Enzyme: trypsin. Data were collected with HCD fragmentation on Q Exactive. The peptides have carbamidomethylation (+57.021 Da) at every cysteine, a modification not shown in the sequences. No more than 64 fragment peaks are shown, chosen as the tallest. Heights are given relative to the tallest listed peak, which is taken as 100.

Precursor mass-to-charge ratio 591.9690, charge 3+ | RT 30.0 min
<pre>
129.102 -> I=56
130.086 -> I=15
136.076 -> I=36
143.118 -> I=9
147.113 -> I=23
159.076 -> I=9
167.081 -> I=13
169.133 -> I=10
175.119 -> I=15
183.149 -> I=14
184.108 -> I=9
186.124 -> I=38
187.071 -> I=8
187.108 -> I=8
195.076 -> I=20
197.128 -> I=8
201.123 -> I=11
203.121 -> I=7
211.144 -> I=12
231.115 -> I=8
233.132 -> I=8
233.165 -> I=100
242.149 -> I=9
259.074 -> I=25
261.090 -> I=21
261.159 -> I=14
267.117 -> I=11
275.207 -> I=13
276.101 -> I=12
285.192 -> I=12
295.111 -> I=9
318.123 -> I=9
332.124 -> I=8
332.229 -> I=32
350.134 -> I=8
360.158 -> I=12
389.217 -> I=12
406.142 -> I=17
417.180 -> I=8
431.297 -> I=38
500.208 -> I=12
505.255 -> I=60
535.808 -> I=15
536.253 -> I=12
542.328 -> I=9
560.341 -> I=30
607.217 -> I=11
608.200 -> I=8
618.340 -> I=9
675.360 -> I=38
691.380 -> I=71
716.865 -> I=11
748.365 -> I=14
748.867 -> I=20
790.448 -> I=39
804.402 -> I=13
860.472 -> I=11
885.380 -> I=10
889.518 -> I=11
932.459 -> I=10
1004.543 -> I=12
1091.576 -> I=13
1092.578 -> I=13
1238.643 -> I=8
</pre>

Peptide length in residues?
The peptide has 15 residues.

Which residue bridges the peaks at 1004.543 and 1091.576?
Between the peaks lies a gap of 87.033, matching serine (S), for which the residue mass is 87.032.

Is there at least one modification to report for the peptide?
Yes. The peptide carries the following: oxidation on M4.

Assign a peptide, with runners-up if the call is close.
FIQM[Oxidation]FSDVVMEVGKK (fairly high)

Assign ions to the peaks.
147.11	y1
275.21	y2
332.23	y3
431.30	y4
560.34	y5
691.38	y6
790.45	y7
889.52	y8
1004.54	y9
1091.58	y10
1238.64	y11
261.16	b2
389.22	b3
536.25	b4
885.38	b7
129.10	y1-18
130.09	y1-17
542.33	y5-18
748.37	y13-18^2
233.17	a2
186.12	int(GK)
203.12	int(VM-28)
231.12	int(VM)
242.15	int(IQ)
261.09	int(ME)
267.12	int(M[Oxidation]F-28)
276.10	int(QM[Oxidation])
285.19	int(VGK)
295.11	int(M[Oxidation]F)
332.12	int(FSD-18)
350.13	int(FSD)
360.16	int(VME)
417.18	int(MEVG)
748.87	y13-18^2+i
1092.58	y10+i

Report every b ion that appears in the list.
b2, b3, b4 and b7.

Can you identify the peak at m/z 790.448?
m/z 790.448 is assigned as y7, that is, the last 7 residues (VMEVGKK), charge 1+.

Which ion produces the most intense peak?
Ion a2 is the peak at m/z 233.165: the first 2 residues (FI), charge 1+, minus CO.

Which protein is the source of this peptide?
Pyruvate, phosphate dikinase (CPT75_12910, A0A317G212, Butyrivibrio fibrisolvens), residues 140 to 154 (shared; other genes: 9).